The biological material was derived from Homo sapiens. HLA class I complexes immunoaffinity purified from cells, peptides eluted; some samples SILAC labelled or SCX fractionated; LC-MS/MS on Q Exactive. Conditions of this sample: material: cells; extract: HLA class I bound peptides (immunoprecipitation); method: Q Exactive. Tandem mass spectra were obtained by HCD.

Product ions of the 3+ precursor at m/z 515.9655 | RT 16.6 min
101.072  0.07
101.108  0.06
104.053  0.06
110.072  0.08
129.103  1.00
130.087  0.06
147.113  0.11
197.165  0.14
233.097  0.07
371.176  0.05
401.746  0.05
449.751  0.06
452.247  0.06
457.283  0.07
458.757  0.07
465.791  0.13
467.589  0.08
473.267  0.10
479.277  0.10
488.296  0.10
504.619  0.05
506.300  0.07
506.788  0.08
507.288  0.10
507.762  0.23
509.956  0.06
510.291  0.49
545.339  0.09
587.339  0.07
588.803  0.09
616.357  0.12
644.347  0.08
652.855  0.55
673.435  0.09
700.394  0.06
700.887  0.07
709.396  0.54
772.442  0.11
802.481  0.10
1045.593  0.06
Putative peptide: KIMQDKEKIREK
ID confidence: 99%
Next best: none
Modified residues: none; Calculated mass: 1544.8708 Da; Precursor error: +2.5 ppm; Explained intensity: 71%; From protein: Uncharacterized protein C1orf198 (C1orf198, Q9H425); Residues: 42-53; Protein's organism: Homo sapiens; Neutral mass: 1544.875 Da; Residues whose order the peaks leave open: I9-E11
Marked peaks: 147.113: y1, 545.339: y4, 673.435: y5, 802.481: y6, 401.746: y6++, 465.791: y7++, 1045.593: y8, 587.339: y9++, 652.855: y10++, 709.396: y11++, 473.267: y11+++, 700.394: b11++, 129.103: y1-H2O, 130.087: y1-NH3, 457.283: y7-NH3++, 644.347: y10-NH3++, 700.887: y11-NH3++, 101.108: a1, 509.956: p-H2O+++, 510.291: p-NH3+++, 101.072: Q immonium, 104.053: M immonium